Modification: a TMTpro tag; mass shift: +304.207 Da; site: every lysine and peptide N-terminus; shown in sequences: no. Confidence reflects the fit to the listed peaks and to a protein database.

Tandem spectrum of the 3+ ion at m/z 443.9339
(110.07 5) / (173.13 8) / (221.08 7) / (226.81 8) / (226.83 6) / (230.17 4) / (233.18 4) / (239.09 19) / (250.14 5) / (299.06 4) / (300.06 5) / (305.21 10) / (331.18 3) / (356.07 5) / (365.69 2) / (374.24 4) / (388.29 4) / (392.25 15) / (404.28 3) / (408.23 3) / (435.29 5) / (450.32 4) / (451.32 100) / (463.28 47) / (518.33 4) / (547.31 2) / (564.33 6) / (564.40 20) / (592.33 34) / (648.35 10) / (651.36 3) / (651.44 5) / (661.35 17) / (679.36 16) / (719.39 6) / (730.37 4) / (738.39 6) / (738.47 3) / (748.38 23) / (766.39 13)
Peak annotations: [(451.32, "y1"), (564.40, "y2"), (651.44, "y3"), (738.47, "y4"), (392.25, "b1"), (463.28, "b2"), (592.33, "b3"), (679.36, "b4"), (766.39, "b5"), (661.35, "b4-H2O"), (748.38, "b5-H2O"), (435.29, "a2"), (564.33, "a3"), (651.36, "a4"), (738.39, "a5"), (305.21, "whole tag")]
Leading candidate: SAESSLK
Posterior probability: 95%
PTMs: only the fixed ones | Intensity explained: 72% | Bond coverage: 6 of 6 | Residues the ladder does not order: none

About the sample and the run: Enzyme: trypsin. Analysis was carried out on Orbitrap Fusion Lumos.